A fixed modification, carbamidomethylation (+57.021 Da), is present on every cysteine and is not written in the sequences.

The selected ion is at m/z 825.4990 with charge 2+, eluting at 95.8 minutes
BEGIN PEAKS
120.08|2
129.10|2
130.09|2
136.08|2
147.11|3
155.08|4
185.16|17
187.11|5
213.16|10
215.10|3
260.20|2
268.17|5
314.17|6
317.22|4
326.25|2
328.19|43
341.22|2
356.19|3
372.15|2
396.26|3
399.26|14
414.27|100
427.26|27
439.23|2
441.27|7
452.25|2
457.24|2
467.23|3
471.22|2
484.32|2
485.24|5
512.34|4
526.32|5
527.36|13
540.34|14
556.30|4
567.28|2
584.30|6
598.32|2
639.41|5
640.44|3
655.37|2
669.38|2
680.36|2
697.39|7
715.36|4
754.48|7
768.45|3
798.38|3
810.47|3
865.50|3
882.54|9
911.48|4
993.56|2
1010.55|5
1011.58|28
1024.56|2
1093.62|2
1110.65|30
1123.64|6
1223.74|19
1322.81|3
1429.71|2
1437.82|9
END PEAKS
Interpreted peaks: 147.11 -> y1, 260.20 -> y2, 317.22 -> y3, 414.27 -> y4, 527.36 -> y5, 640.44 -> y6, 754.48 -> y7, 882.54 -> y8, 1011.58 -> y9, 1110.65 -> y10, 1223.74 -> y11, 1322.81 -> y12, 1437.82 -> y13, 213.16 -> b2, 328.19 -> b3, 427.26 -> b4, 540.34 -> b5, 639.41 -> b6, 768.45 -> b7, 1010.55 -> b9, 1123.64 -> b10, 129.10 -> y1-H2O, 130.09 -> y1-NH3, 396.26 -> y4-H2O, 1093.62 -> y10-NH3, 185.16 -> a2, 399.26 -> a4, 512.34 -> a5, 155.08 -> internal PG, 187.11 -> internal VD-CO, 215.10 -> internal VD, 268.17 -> internal IPG, 314.17 -> internal VDV, 341.22 -> internal NII, 356.19 -> internal QNI, 372.15 -> internal EQN, 441.27 -> internal VLVE, 471.22 -> internal VEQN, 485.24 -> internal EQNI
Best hit: IVDVLVEQNIIPGIK (prob. 99%)
Modified residues: none; Elemental formula: C76H132N18O22; Theoretical neutral mass: 1648.9764 Da; Precursor mass error: +4.3 ppm; Bonds covered: 13 of 14; Precursor neutral mass: 1648.983 Da

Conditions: Organism of origin: Lathyrus oleraceus. Proteins were digested with trypsin. Instrument of acquisition: Orbitrap Eclipse.